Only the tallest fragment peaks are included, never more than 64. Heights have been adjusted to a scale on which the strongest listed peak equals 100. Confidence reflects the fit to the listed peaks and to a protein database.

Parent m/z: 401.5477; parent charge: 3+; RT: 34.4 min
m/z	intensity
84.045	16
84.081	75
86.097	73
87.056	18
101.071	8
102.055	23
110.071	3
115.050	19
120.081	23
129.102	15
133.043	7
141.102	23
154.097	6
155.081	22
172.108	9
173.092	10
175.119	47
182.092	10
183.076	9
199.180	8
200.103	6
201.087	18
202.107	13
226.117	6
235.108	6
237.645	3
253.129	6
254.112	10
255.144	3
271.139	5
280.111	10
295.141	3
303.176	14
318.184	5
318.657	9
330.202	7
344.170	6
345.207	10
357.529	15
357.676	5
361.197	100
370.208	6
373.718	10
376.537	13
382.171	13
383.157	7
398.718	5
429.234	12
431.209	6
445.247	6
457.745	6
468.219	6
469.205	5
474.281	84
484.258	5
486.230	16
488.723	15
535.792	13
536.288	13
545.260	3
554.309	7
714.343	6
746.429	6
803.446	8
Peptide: QAAESK[GG]IWR (99%)
Theoretical neutral mass: 1201.6204 Da
Intensity explained: 50%
Bonds covered: 6 of 8
Observed mass: 1201.621 Da
Stretches of unproven order: Q1-A2, S5-K6
Explained peaks:
84.05,imm E-H2O
86.10,imm L/I
101.07,a1
102.06,imm E
172.11,a2
173.09,int AE-CO
175.12,y1
182.09,b2-H2O
183.08,b2-NH3
200.10,b2
201.09,int AE
237.65,y3^2+
253.13,b3-H2O
254.11,b3-NH3
271.14,b3
344.17,y2-NH3
361.20,y2
382.17,b4-H2O
383.16,b4-NH3
457.75,y6-H2O^2+
469.21,b5-H2O
474.28,y3
803.45,y5

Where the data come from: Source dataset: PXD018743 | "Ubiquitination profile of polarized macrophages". Taxon: Mus musculus. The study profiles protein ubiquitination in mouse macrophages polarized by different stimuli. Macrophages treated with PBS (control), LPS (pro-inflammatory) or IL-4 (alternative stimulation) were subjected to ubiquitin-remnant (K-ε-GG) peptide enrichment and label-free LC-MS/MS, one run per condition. Conditions of this sample: material: macrophages; treatment: lipopolysaccharide; extract: K-ε-GG ubiquitin remnant peptide enrichment. Proteins were proteolysed with trypsin. Recorded with HCD fragmentation (instrument: Q Exactive).